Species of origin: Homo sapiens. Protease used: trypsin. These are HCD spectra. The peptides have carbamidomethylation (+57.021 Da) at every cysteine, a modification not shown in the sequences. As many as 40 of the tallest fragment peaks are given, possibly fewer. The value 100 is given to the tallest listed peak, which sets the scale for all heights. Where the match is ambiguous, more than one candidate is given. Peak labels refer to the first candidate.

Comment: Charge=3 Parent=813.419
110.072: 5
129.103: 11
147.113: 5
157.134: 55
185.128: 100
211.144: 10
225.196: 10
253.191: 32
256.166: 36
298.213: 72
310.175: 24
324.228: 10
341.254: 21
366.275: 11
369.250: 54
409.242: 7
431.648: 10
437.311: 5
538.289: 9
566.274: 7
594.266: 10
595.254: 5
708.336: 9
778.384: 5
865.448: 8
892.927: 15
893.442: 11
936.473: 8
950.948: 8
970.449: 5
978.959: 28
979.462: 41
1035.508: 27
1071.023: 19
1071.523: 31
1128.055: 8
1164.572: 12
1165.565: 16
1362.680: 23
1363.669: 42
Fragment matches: 110.072 is imm(H), 129.103 is y1-H2O, 147.113 is y1, 157.134 is a2, 185.128 is b2, 256.166 is int. AIA, 298.213 is b3, 310.175 is y2, 341.254 is a4, 369.250 is b4, 409.242 is y3, 538.289 is y4, 865.448 is y8, 892.927 is y17++, 936.473 is y9, 970.449 is y19-NH3++, 978.959 is y19++, 979.462 is y19++ 13C, 1035.508 is y20++, 1071.023 is y21++, 1071.523 is y21++ 13C, 1164.572 is y11, 1165.565 is y11 13C, 1362.680 is y13
Proposed peptides: {"LAIALGDAVN(deam)HPTPMAAAANEVYK": "probable, 95%"}
Mods: deamidation on N10
Chemical formula: C108H172N28O34S
Calculated monoisotopic mass: 2437.2311 Da
Share of listed intensity explained: 76%
Bonds covered: 13 of 23
Species: Homo sapiens
Order not shown by the fragments: L1-A2, G6-D7, A8-H11, P12-T13, P14-M15, A17-N20